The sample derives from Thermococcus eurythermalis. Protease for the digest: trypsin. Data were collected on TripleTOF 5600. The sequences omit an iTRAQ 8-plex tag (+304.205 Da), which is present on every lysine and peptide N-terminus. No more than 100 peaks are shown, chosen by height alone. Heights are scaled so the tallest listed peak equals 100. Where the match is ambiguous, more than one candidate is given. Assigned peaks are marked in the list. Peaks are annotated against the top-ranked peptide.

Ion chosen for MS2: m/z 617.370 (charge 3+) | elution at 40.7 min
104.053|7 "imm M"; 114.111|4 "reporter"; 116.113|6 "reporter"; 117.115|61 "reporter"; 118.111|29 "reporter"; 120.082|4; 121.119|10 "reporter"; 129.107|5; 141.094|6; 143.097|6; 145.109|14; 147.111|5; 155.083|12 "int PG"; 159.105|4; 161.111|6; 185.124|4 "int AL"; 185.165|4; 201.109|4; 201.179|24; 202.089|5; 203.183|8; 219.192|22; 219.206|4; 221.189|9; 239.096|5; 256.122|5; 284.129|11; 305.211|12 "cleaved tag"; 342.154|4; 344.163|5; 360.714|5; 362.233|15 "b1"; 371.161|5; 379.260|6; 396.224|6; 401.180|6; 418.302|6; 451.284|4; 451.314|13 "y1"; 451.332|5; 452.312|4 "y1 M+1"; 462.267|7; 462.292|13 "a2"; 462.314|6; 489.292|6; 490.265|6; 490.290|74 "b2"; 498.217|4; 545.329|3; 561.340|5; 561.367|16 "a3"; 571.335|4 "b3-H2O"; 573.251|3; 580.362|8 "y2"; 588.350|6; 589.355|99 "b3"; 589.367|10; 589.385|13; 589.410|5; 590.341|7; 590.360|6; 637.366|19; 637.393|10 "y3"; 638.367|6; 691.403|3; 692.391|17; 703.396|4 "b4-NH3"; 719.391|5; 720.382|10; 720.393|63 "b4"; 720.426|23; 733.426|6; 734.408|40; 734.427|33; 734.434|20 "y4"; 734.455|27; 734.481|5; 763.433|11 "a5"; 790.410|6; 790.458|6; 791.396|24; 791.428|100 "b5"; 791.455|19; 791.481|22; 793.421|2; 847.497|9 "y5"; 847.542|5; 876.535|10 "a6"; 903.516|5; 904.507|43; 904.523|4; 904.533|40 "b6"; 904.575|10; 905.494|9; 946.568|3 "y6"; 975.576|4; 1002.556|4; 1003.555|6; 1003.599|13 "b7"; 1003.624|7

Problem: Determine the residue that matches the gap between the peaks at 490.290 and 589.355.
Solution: A gap of 99.065 fits valine (V), residue mass 99.068.

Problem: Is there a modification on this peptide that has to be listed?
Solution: No.

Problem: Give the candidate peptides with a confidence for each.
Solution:
  GQVMALVLPGEK: 0.99

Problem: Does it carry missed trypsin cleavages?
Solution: No.